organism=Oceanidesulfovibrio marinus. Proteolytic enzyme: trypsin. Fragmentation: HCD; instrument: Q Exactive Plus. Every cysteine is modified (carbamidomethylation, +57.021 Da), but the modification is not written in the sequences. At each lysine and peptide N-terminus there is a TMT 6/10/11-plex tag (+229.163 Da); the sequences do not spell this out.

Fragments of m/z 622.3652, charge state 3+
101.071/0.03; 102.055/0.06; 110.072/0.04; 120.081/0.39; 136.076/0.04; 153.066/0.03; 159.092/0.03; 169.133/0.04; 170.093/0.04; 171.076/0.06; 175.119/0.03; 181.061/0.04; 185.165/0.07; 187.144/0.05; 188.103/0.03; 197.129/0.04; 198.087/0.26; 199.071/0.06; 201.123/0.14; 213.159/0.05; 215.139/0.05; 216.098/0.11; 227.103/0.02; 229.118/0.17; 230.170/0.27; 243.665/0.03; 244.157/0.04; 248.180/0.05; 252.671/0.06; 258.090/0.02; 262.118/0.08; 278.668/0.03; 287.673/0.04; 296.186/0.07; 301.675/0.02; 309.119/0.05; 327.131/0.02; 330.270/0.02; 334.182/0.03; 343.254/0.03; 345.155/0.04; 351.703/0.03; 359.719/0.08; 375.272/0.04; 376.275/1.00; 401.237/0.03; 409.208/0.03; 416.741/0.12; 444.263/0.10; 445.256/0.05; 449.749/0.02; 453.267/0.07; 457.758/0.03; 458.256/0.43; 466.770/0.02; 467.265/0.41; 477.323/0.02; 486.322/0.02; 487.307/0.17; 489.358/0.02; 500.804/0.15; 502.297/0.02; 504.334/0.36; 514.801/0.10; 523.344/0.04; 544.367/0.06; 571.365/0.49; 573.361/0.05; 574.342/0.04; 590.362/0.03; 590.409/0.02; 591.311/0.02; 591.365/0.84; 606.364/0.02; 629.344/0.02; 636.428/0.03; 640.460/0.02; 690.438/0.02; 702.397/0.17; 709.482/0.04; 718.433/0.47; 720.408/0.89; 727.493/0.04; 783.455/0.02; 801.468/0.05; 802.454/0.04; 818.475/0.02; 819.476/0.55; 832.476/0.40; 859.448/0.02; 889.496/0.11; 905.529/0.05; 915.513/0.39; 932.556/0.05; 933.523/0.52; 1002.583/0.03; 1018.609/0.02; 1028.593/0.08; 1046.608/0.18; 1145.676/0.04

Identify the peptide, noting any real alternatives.
IDIFNTLVESQK (prob. 0.99)

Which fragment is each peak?
- Imm-Q, 101.071
- Imm-E, 102.055
- Imm-F, 120.081
- internal LV-CO, 185.165
- internal TL-CO, 187.144
- internal NT-CO, 188.103
- internal TL-H2O, 197.129
- internal NT-H2O, 198.087
- internal DI-CO, 201.123
- internal LV, 213.159
- internal TL, 215.139
- internal NT, 216.098
- internal DI, 229.118
- whole tag, 230.170
- y2-NH3++, 244.157
- y2++, 252.671
- internal FN, 262.118
- y3-NH3++, 287.673
- y3++, 296.186
- b1, 343.254
- y4-H2O++, 351.703
- y1, 376.275
- y5-H2O++, 401.237
- y2-H2O, 486.322
- y2-NH3, 487.307
- y2, 504.334
- b3, 571.365
- y3-H2O, 573.361
- y3-NH3, 574.342
- y3, 591.365
- a4, 690.438
- y4-H2O, 702.397
- b4, 718.433
- y4, 720.408
- y5-H2O, 801.468
- y5-NH3, 802.454
- y5, 819.476
- b5, 832.476
- a6, 905.529
- b6-H2O, 915.513
- y6, 932.556
- b6, 933.523
- a7, 1018.609
- b7-H2O, 1028.593
- b7, 1046.608
- b8, 1145.676

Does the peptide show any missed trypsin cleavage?
None.